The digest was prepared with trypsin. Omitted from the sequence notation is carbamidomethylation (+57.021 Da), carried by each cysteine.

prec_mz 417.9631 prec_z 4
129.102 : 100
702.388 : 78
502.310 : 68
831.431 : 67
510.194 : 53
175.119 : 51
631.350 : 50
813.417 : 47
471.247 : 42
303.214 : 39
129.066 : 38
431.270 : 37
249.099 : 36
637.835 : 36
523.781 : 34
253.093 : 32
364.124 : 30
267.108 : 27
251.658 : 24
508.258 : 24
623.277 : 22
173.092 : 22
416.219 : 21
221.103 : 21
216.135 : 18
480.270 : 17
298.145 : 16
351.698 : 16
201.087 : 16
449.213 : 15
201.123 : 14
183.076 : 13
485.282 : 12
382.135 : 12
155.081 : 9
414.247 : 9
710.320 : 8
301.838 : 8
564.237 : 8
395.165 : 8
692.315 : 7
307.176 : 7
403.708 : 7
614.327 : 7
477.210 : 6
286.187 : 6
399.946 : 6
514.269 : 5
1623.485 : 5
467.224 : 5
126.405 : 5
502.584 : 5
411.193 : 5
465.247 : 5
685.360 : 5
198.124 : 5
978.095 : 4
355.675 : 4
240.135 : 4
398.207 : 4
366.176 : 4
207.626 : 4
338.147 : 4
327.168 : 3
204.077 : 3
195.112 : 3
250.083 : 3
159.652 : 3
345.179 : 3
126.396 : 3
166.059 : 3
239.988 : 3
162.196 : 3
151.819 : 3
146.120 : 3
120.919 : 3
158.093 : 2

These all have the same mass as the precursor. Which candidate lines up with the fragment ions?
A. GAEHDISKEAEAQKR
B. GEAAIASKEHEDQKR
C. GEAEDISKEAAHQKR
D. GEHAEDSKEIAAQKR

A - GAEHDISKEAEAQKR. How many b and y ions match? 18 for A, 4 for B, 4 for C and 7 for D.

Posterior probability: 99%
Peaks accounted for:
129.066: b2
158.093: y1-NH3
173.092: internal AE-CO
175.119: y1
183.076: internal AE-H2O
198.124: internal SK-H2O
201.087: internal AE
201.123: internal IS
207.626: y3-NH3^2
216.135: internal SK
249.099: internal EH-H2O
251.658: y4^2
253.093: internal HD
267.108: internal EH
286.187: y2-NH3
303.214: y2
307.176: y5-H2O^2
327.168: internal SKE-H2O
338.147: internal AEH
345.179: internal SKE
351.698: y6^2
364.124: internal EHD-H2O
366.176: internal HDI
382.135: internal EHD
395.165: b4
403.708: y14^4
411.193: b8-NH3^2
414.247: y3-NH3
416.219: y7^2
431.270: y3
471.247: y12^3
480.270: y8^2
485.282: y4-NH3
502.310: y4
510.194: b5
523.781: y9^2
614.327: y5-NH3
623.277: b6
631.350: y5
637.835: y11^2
685.360: y6-NH3
702.388: y6
813.417: y7-H2O
831.431: y7